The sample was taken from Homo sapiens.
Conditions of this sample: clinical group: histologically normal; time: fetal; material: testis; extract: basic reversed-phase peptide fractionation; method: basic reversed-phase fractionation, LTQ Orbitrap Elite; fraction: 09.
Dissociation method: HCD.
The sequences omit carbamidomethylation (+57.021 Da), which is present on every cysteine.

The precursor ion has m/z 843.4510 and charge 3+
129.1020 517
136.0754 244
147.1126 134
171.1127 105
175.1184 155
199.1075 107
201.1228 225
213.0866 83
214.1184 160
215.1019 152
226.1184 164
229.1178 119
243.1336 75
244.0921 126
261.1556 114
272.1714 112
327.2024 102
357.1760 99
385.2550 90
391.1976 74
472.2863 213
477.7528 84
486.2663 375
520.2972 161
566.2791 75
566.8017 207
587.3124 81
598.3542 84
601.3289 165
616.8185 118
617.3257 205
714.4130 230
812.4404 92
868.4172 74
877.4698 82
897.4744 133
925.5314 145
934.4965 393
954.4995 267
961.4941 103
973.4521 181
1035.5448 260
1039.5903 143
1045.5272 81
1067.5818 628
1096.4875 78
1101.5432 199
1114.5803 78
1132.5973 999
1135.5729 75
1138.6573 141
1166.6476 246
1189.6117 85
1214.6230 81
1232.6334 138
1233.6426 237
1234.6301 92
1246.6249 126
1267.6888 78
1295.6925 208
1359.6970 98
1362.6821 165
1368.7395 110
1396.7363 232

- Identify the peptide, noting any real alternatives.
  AALQERLDGLVETPTGYIESLPR, probability 0.99

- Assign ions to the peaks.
  175.1184 → y1
272.1714 → y2
385.2550 → y3
472.2863 → y4
601.3289 → y5
714.4130 → y6
877.4698 → y7
934.4965 → y8
1035.5448 → y9
1132.5973 → y10
566.8017 → y10(2+)
1233.6426 → y11
617.3257 → y11(2+)
1362.6821 → y12
897.4744 → b8
954.4995 → b9
477.7528 → b9(2+)
1067.5818 → b10
1166.6476 → b11
1295.6925 → b12
1396.7363 → b13
1114.5803 → y10-18
1039.5903 → a10
1138.6573 → a11
1267.6888 → a12
1368.7395 → a13
171.1127 → GL internal
199.1075 → TP internal
201.1228 → SL internal
229.1178 → LD internal
243.1336 → IE internal
357.1760 → TPTG internal
136.0754 → immonium Y

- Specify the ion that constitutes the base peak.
  m/z 1132.5973 corresponds to y10, i.e. the last 10 residues (PTGYIESLPR), charge 1+.

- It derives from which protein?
  Nucleosome assembly protein 1-like 1 (NAP1L1, P55209), residues 50 to 72.

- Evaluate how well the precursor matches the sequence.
  The calculated m/z is 843.4500, so the error is +1.2 ppm.

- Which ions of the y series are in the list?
  y1, y2, y3, y4, y5, y6, y7, y8, y9, y10, y11 and y12.